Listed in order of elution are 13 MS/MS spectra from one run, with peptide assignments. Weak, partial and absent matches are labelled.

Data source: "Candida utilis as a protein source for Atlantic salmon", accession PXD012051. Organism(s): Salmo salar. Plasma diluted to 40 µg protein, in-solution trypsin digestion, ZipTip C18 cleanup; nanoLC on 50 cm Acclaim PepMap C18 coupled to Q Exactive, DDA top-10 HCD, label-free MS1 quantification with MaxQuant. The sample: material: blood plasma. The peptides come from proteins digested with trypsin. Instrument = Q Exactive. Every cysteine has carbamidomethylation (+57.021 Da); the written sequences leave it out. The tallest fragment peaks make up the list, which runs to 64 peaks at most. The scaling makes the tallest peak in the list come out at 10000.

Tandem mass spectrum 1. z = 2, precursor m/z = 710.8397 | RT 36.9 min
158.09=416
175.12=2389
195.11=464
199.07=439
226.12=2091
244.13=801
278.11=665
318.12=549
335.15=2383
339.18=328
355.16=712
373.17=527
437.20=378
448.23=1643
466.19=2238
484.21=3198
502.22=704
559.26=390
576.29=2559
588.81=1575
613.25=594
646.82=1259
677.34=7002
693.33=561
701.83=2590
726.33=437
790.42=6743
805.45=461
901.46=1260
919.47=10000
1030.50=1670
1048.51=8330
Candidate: EDKEELTQICR (almost certain, 99%)
Chemical formula: C57H97N17O23S
Calculated monoisotopic mass: 1419.6664 Da
Mass error: -1.1 ppm
Bonds covered: 9 of 10
Protein's organism: Salmo salar
Observed mass: 1419.665 Da
Peak assignments:
175.12  y1
335.15  y2
448.23  y3
576.29  y4
677.34  y5
790.42  y6
919.47  y7
1048.51  y8
588.81  y9^2
373.17  b3
502.22  b4
158.09  y1-NH3
318.12  y2-NH3
559.26  y4-NH3
901.46  y7-H2O
1030.50  y8-H2O
355.16  b3-H2O
484.21  b4-H2O
613.25  b5-H2O
726.33  b6-H2O
701.83  precursor-H2O^2
244.13  internal DK

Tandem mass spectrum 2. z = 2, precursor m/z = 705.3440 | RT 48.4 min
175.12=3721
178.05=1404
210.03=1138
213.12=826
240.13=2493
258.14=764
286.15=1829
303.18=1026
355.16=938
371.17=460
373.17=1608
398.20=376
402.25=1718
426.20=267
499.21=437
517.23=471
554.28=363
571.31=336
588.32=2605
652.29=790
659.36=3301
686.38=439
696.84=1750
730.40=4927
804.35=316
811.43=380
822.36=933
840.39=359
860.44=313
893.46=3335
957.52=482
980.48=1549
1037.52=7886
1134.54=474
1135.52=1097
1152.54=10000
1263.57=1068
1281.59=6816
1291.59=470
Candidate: KEDGSYAAWVQR (almost certain, 99%)
Chemical formula: C62H92N18O20
Calculated monoisotopic mass: 1408.6735 Da
Mass error: -0.1 ppm
Bonds covered: 10 of 11
Observed mass: 1408.673 Da
Peak assignments:
175.12  y1
303.18  y2
402.25  y3
588.32  y4
659.36  y5
730.40  y6
893.46  y7
1037.52  y9
1152.54  y10
1281.59  y11
258.14  b2
373.17  b3
517.23  b5
822.36  b8
286.15  y2-NH3
1134.54  y10-H2O
1135.52  y10-NH3
1263.57  y11-H2O
240.13  b2-H2O
355.16  b3-H2O
499.21  b5-H2O
804.35  b8-H2O
696.84  precursor-NH3^2

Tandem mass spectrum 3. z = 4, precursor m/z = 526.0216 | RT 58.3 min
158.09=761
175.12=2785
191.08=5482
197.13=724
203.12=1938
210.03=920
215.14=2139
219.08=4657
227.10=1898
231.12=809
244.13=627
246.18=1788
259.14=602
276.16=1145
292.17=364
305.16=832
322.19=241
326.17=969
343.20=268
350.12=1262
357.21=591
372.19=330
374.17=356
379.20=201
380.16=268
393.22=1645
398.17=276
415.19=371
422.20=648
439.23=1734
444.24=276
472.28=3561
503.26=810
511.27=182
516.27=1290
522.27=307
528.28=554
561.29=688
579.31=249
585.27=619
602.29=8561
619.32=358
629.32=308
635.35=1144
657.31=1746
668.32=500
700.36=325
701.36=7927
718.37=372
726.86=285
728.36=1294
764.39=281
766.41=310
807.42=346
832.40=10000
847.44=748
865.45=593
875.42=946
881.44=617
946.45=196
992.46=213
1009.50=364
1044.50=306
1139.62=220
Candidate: YKSSLAGEQKQDFFPEVK (highly likely, 90%)
Chemical formula: C96H145N23O30
Calculated monoisotopic mass: 2100.0528 Da
Mass error: +2.1 ppm
Bonds covered: 8 of 17
Protein's organism: Salmo salar
Observed mass: 2100.057 Da
Peak assignments:
246.18  y2
472.28  y4
766.41  y6
881.44  y7
1009.50  y8
292.17  b2
379.20  b3
579.31  b5
668.32  b12^2
357.21  y3-H2O
992.46  y8-NH3
946.45  b9-H2O
602.29  b11-NH3^2
326.17  internal PEV
372.19  internal KQD
374.17  internal FPE

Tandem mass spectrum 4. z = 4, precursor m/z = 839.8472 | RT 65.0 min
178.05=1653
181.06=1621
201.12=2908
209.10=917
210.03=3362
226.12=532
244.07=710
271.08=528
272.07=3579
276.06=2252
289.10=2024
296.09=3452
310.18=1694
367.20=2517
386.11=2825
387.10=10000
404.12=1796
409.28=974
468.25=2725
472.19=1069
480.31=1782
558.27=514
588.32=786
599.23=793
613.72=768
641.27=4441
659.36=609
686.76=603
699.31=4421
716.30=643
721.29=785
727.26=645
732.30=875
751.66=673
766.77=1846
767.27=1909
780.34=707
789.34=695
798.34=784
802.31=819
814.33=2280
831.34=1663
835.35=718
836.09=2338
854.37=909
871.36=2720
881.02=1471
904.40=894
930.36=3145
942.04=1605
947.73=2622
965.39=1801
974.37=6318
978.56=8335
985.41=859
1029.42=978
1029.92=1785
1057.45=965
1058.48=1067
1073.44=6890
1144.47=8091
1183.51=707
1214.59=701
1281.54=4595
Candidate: QCDINNGGCSHFCVLNAQHAVCDCATGYK (almost certain, 99%)
Chemical formula: C135H206N44O47S5
Calculated monoisotopic mass: 3355.3686 Da
Mass error: -2.6 ppm
Bonds covered: 15 of 28
Protein's organism: Salmo salar
Observed mass: 3355.360 Da
Peak assignments:
310.18  y2
367.20  y3
468.25  y4
699.31  y6
814.33  y7
974.37  y8
1073.44  y9
1144.47  y10
1281.54  y11
641.27  y11^2
854.37  y15^2
1057.45  y18^2
871.36  y23^3
289.10  b2
404.12  b3
802.31  b7
732.30  y13-NH3^2
271.08  b2-H2O
272.07  b2-NH3
386.11  b3-H2O
387.10  b3-NH3
613.72  b11-NH3^2
686.76  b12-H2O^2
766.77  b13-H2O^2
767.27  b13-NH3^2
930.36  b16-NH3^2
965.39  b17-H2O^2
1029.42  b18-H2O^2
1029.92  b18-NH3^2
1183.51  b21-NH3^2
835.35  precursor-H2O^4
209.10  internal HA
276.06  internal CD

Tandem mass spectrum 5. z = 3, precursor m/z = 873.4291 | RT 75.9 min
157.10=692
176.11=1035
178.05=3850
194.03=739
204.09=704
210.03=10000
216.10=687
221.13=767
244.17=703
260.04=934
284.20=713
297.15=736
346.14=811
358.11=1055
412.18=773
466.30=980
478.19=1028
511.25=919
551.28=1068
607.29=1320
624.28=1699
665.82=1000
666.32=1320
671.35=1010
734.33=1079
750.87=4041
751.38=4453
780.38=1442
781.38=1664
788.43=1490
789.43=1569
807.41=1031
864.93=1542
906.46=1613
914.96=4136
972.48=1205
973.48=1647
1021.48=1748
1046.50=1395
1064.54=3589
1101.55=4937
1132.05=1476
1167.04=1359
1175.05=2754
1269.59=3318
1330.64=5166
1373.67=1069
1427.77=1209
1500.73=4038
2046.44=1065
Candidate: VGISGNFDTNIGIGGDAHIRPGYCK (highly likely, 90%)
Chemical formula: C113H176N34O36S
Calculated monoisotopic mass: 2617.2707 Da
Mass error: -2.0 ppm
Bonds covered: 10 of 24
Protein's organism: Salmo salar
Observed mass: 2617.265 Da
Peak assignments:
624.28  y5
780.38  y6
1101.55  y9
551.28  y9^2
1330.64  y12
665.82  y12^2
1500.73  y14
750.87  y14^2
807.41  y15^2
914.96  y17^2
972.48  y18^2
1175.05  y22^2
157.10  b2
906.46  y17-NH3^2
511.25  b6-NH3
478.19  internal NFDT
666.32  y12^2+i
751.38  y14^2+i

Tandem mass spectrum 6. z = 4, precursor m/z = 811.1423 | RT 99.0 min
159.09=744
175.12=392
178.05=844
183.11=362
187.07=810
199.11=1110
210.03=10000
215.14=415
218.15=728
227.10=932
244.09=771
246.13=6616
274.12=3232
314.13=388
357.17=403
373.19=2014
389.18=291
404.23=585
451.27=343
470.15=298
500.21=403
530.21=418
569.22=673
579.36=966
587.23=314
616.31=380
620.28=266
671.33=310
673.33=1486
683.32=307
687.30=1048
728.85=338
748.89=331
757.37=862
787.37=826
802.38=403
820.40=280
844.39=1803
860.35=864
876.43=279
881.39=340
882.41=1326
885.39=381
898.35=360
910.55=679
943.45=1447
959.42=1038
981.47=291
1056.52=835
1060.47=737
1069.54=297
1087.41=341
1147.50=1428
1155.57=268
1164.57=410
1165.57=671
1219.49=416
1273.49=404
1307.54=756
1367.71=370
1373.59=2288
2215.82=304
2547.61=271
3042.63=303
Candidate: CLVEDAGDVAFIKHTIVPESTDGNGPDWAK (highly likely, 90%)
Chemical formula: C142H217N37O48S
Calculated monoisotopic mass: 3240.5397 Da
Mass error: +0.1 ppm
Bonds covered: 13 of 29
Observed mass: 3240.540 Da
Peak assignments:
218.15  y2
404.23  y3
616.31  y5
673.33  y6
787.37  y7
844.39  y8
1060.47  y10
1147.50  y11
1373.59  y13
687.30  y13^2
274.12  b2
373.19  b3
860.35  b8
959.42  b9
820.40  b15-NH3^2
876.43  b16-H2O^2
246.13  a2
187.07  internal DA
199.11  internal PE-CO
215.14  internal TI
227.10  internal PE
244.09  internal DAG
314.13  internal PES
451.27  internal HTIV
530.21  internal PESTD
587.23  internal PESTDG
159.09  Imm-W

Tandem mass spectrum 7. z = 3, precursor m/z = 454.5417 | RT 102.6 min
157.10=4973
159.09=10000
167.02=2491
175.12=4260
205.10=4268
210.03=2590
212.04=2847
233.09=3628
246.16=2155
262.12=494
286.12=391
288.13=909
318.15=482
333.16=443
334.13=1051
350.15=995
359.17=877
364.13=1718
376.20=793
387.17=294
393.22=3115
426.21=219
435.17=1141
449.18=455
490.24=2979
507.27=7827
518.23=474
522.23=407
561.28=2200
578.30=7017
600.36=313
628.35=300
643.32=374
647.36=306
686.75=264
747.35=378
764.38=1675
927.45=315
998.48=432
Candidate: TMMAYWANFAR (almost certain, 99%)
Chemical formula: C62H88N16O15S2
Calculated monoisotopic mass: 1360.6056 Da
Mass error: -1.7 ppm
Bonds covered: 9 of 10
Observed mass: 1360.603 Da
Peak assignments:
175.12  y1
246.16  y2
393.22  y3
507.27  y4
578.30  y5
764.38  y6
927.45  y7
998.48  y8
233.09  b2
364.13  b3
435.17  b4
376.20  y3-NH3
490.24  y4-NH3
561.28  y5-NH3
747.35  y6-NH3
205.10  a2
262.12  internal NF
333.16  internal ANF
334.13  internal MMA
350.15  internal YW
159.09  Imm-W

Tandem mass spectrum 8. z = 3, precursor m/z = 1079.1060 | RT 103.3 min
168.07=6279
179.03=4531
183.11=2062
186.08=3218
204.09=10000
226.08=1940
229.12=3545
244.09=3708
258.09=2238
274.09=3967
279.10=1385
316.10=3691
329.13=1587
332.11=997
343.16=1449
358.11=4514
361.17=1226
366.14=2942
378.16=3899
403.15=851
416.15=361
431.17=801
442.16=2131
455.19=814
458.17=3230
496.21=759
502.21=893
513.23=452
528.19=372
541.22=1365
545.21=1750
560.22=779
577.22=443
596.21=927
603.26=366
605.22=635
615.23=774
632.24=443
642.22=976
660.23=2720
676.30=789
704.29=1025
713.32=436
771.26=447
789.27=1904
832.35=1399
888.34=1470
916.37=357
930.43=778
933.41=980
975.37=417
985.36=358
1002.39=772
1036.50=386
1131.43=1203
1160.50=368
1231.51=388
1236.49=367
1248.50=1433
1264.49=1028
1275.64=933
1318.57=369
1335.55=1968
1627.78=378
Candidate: VYDYYQTSDEAVSEYSSPCAESDEVNEV (highly likely, 90%)
Chemical formula: C137H195N31O58S
Calculated monoisotopic mass: 3234.2983 Da
Mass error: -0.7 ppm
Bonds covered: 9 of 27
Protein's organism: Salmo salar
Observed mass: 3234.296 Da
Peak assignments:
361.17  y3
1248.50  y11
378.16  b3
541.22  b4
704.29  b5
832.35  b6
933.41  b7
1264.49  b10
1335.55  b11
229.12  y2-H2O
343.16  y3-H2O
916.37  b7-NH3
513.23  a4
676.30  a5

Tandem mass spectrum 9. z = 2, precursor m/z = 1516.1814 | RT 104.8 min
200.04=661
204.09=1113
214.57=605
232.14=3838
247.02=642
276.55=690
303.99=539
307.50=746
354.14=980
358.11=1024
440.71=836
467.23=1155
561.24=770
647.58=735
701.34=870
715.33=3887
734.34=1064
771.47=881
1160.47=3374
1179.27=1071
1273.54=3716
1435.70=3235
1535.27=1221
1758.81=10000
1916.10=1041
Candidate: TCMVSGWSNHLPICEVVSCVPEAADGR (about even, 60%)
Observed mass: 3030.348 Da
Peak assignments:
232.14  y2
715.33  y7
1758.81  y16
1160.47  b10
1273.54  b11

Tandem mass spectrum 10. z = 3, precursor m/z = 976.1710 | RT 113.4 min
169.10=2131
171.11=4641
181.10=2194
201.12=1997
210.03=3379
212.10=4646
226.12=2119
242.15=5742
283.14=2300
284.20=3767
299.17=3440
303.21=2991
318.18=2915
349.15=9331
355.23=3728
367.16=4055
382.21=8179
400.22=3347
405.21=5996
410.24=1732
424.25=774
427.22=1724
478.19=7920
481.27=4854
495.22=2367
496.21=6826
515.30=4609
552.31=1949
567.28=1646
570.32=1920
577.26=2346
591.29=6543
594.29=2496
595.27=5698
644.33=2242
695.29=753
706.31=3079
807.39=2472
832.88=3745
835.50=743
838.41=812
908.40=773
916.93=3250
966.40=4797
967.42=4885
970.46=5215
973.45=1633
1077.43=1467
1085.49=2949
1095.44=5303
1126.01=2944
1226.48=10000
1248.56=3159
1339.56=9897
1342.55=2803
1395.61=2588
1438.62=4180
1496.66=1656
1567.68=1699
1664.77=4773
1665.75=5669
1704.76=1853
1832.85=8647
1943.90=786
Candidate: AVQTVAIGLLQPAPATFYDYYEPDRK (almost certain, 99%)
Chemical formula: C136H204N32O40
Calculated monoisotopic mass: 2925.4913 Da
Mass error: -0.0 ppm
Bonds covered: 16 of 25
Protein's organism: Salmo salar
Observed mass: 2925.491 Da
Peak assignments:
303.21  y2
515.30  y4
644.33  y5
807.39  y6
970.46  y7
1085.49  y8
1248.56  y9
1395.61  y10
1496.66  y11
1567.68  y12
1664.77  y13
832.88  y13^2
1832.85  y15
916.93  y15^2
171.11  b2
299.17  b3
400.22  b4
570.32  b6
908.40  y15-NH3^2
1943.90  y16-NH3
382.21  b4-H2O
481.27  b5-H2O
552.31  b6-H2O
835.50  b9-H2O
242.15  internal AIG
284.20  internal VAI
355.23  internal LLQ
410.24  internal LQPA

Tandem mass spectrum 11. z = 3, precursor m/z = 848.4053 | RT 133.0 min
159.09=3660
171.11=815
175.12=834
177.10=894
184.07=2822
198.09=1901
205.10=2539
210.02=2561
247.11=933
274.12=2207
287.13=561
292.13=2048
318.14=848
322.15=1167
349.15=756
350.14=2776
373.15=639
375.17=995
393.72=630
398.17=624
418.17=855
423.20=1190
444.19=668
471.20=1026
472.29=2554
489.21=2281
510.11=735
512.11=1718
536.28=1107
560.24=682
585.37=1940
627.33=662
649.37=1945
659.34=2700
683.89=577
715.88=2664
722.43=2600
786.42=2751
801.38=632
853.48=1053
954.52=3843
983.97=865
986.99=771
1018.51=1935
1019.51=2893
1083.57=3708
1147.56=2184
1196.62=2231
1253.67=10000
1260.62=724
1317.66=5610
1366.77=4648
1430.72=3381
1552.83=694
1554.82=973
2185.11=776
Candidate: SGFGSAAGEYWLGLETMHLLTM(ox)R (almost certain, 99%)
Chemical formula: C113H171N29O34S2
Calculated monoisotopic mass: 2542.1985 Da
Mass error: -1.7 ppm
Bonds covered: 13 of 22
Observed mass: 2542.194 Da
Peak assignments:
175.12  y1
322.15  y2
423.20  y3
536.28  y4
649.37  y5
786.42  y6
393.72  y6^2
1018.51  y8
1147.56  y9
1260.62  y10
1317.66  y11
659.34  y11^2
715.88  y12^2
292.13  b3
349.15  b4
472.29  y4-CH4SO
585.37  y5-CH4SO
722.43  y6-CH4SO
954.52  y8-CH4SO
1253.67  y11-CH4SO
627.33  y11-CH4SO^2
1552.83  y13-CH4SO
274.12  b3-H2O
418.17  b5-H2O
489.21  b6-H2O
560.24  b7-H2O
287.13  internal GSAA
159.09  Imm-W

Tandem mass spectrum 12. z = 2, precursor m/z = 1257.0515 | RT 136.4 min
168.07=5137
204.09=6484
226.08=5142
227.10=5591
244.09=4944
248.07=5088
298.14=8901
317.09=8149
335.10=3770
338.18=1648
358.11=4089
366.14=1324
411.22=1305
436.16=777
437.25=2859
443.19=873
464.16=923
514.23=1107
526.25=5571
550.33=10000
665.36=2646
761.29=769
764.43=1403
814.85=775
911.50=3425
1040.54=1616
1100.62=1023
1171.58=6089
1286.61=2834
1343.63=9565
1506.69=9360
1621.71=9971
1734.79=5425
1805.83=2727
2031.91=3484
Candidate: SCSFPEALDYGDMEFVDIVYR (almost certain, 99%)
Chemical formula: C112H161N25O37S2
Calculated monoisotopic mass: 2512.0927 Da
Mass error: -1.7 ppm
Bonds covered: 17 of 20
Protein's organism: Salmo salar
Observed mass: 2512.088 Da
Peak assignments:
338.18  y2
437.25  y3
550.33  y4
665.36  y5
764.43  y6
911.50  y7
1040.54  y8
1171.58  y9
1286.61  y10
1343.63  y11
1506.69  y12
1621.71  y13
1734.79  y14
1805.83  y15
2031.91  y17
248.07  b2
335.10  b3
317.09  b3-H2O
464.16  b4-H2O
761.29  b7-H2O
227.10  internal PE
298.14  internal PEA
411.22  internal PEAL
526.25  internal PEALD

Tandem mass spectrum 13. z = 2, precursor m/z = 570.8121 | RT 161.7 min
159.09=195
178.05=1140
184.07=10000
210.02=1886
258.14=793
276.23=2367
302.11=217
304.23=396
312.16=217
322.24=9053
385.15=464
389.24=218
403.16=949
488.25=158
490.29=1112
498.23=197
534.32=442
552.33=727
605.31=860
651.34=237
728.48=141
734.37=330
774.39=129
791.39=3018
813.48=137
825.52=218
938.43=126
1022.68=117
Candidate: RPHVDEFLK (highly likely, 90%)
Chemical formula: C52H81N15O14
Calculated monoisotopic mass: 1139.6087 Da
Mass error: +0.8 ppm
Bonds covered: 3 of 8
Protein's organism: Salmo salar
Observed mass: 1139.610 Da
Peak assignments:
651.34  y5
490.29  b4
605.31  b5
734.37  b6